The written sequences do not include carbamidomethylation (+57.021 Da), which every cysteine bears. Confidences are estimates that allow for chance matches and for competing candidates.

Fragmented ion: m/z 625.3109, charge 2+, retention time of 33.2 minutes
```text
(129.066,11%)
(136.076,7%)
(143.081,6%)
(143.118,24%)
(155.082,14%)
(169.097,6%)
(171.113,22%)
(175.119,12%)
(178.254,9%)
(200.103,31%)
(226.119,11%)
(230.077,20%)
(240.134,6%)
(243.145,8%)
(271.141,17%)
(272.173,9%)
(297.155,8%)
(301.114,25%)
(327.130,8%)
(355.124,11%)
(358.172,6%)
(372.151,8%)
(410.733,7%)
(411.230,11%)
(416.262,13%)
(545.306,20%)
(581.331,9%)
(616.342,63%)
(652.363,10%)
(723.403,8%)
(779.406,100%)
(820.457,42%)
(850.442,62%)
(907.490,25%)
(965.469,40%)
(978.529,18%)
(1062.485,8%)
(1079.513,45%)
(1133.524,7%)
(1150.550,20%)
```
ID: VANDAYAEQLR (very high)
Modifications: none; Elemental formula: C53H84N16O19; Calculated monoisotopic mass: 1248.6099 Da; Mass error: -2.1 ppm; Explained intensity: 63%; Cleavages seen: 9 of 10; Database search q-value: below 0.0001; Source protein: Methyl-accepting chemotaxis sensory transducer (Moth_0572, Q2RKY7); Protein positions: 2-12; Organism: Moorella thermoacetica; Neutral mass: 1248.607 Da
Matched peaks: 136.076 is immonium Y; 143.118 is a2+; 171.113 is b2+; 175.119 is y1+; 230.077 is internal-ND; 301.114 is internal-AND; 372.151 is internal-ANDA; 416.262 is y3+; 545.306 is y4+; 616.342 is y5+; 779.406 is y6+; 850.442 is y7+; 965.469 is y8+; 1062.485 is y9-NH3+; 1079.513 is y9+; 1133.524 is y10-NH3+; 1150.550 is y10+

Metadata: Species of origin: Moorella thermoacetica ATCC 39073. Conditions of this sample: strain: ATCC 39073. The peptides result from digestion with trypsin. Instrument: Orbitrap Fusion Lumos; fragmentation: HCD.